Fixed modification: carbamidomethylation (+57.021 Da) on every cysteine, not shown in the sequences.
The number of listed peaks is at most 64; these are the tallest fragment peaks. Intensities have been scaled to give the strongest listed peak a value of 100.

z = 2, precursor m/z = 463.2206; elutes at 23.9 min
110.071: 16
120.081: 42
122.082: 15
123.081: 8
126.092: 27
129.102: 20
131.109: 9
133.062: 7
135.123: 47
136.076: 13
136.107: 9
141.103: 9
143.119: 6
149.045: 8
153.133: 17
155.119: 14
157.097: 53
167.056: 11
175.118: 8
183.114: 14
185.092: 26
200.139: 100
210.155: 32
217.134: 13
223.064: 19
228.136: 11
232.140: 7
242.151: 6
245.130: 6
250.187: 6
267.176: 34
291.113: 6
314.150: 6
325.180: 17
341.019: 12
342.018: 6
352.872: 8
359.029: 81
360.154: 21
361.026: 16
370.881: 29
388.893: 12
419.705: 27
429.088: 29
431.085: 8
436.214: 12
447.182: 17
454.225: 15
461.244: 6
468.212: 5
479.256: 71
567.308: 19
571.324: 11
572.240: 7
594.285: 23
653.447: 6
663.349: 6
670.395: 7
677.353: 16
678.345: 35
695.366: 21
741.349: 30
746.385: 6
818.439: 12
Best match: SPFDPDNK[+6.0201]
Reliability: almost certain, 99%
Runners-up: none close
Modified residues: a heavy SILAC label on K8 | Calculated monoisotopic mass: 924.4284 Da | Bond coverage: 6 of 7 | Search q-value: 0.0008 | Precursor neutral mass: 924.427 Da | Order taken from the database: P5-D6
Fragment annotation:
153.133  y1
267.176  y2
479.256  y4
594.285  y5
741.349  y6
419.705  y7 2+
185.092  b2
447.182  b4
135.123  y1-H2O
136.107  y1-NH3
461.244  y4-H2O
314.150  b3-H2O
157.097  a2
360.154  internal PFD
120.081  immonium F

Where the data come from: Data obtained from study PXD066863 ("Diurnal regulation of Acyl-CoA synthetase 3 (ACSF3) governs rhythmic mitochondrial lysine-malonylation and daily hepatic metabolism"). Organism of origin: Mus musculus. Conditions of this sample: material: liver; genotype: Acsf3 knockdown (sh-Acsf3); time: 21 hour; extract: anti-malonyl-lysine antibody enrichment; spike-in: heavy SILAC liver reference mix. Protein cleavage by trypsin. Setup: Orbitrap Exploris 480, HCD.